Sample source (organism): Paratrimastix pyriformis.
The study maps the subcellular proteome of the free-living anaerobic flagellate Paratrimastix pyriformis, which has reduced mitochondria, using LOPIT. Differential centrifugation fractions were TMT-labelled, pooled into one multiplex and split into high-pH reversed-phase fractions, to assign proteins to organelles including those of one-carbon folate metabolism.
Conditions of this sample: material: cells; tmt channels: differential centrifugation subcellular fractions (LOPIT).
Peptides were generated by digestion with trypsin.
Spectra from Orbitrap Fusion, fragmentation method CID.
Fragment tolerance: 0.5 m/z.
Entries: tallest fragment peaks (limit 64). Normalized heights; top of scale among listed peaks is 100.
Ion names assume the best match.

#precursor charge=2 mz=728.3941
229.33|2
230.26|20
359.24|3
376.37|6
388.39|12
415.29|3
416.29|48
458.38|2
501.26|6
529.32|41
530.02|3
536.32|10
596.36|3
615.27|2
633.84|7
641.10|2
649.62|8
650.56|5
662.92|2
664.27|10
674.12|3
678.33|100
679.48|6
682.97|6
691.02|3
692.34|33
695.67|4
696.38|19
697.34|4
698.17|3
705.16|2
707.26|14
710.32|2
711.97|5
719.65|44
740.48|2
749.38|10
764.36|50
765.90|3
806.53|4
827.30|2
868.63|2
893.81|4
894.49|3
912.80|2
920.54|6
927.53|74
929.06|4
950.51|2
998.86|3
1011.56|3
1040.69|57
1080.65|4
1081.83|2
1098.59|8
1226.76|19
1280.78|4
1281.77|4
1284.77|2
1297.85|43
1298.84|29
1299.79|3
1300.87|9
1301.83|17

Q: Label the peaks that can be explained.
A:
y1-NH3	359.24
y1	376.37
a1	388.39
b1	416.29
a2	501.26
b2	529.32
y2	536.32
a3	664.27
b3	692.34
y4	707.26
parent-H2O²⁺	719.65
b4	749.38
y5	764.36
b5	806.53
b6	920.54
y6	927.53
y7	1040.69
b7	1080.65
b7 iso1	1081.83

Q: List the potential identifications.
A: (+229.16)-WLYGGNC(+57.02)K(+229.16)
Assignment confidence: 0.99

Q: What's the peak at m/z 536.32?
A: Ion y2 is the peak at m/z 536.32: the last 2 residues (CK), charge 1+.